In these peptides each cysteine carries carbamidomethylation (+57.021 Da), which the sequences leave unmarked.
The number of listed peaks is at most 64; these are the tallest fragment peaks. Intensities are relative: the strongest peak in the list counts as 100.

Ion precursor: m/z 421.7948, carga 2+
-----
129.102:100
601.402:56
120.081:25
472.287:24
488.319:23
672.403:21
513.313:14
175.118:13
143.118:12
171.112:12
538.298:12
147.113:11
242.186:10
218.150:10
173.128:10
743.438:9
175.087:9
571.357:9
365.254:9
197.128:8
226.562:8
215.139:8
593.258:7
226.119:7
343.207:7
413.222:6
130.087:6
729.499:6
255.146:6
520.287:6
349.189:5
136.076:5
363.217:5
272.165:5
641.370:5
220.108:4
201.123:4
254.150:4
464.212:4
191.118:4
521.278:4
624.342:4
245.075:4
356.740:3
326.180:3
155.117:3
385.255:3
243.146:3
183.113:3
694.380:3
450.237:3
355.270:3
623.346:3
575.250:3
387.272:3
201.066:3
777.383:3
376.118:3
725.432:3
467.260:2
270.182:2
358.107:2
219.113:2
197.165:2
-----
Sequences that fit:
- LKITLVR, probable
Modified residues: none | Molecular formula: C39H75N11O9 | Calculated mass: 841.5749 Da | Share of listed intensity explained: 22% | Cleavages seen: 5 of 6 | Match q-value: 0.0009 | From protein: Large ribosomal subunit protein uL30 (rpmD, H9UD79) | Order taken from the database: L5-V6
Annotated peaks: y1 = 175.118, b2 = 242.186, b3 = 355.270, y6-NH3(2+) = 356.740, y6(2+) = 365.254, y3 = 387.272, y4 = 488.319, y5 = 601.402, y6 = 729.499
Likely co-fragmented peptide: VATVSLPR/2 at m/z 421.76, with b2 = 171.112, y3 = 385.255, y4 = 472.287, y5 = 571.357, y6 = 672.403, y7 = 743.438

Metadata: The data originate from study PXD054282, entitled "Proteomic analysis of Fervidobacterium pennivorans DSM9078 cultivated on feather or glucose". The sample under study is from Fervidobacterium pennivorans DSM 9078. The digestion used trypsin. The measurements were made on Orbitrap Exploris 480.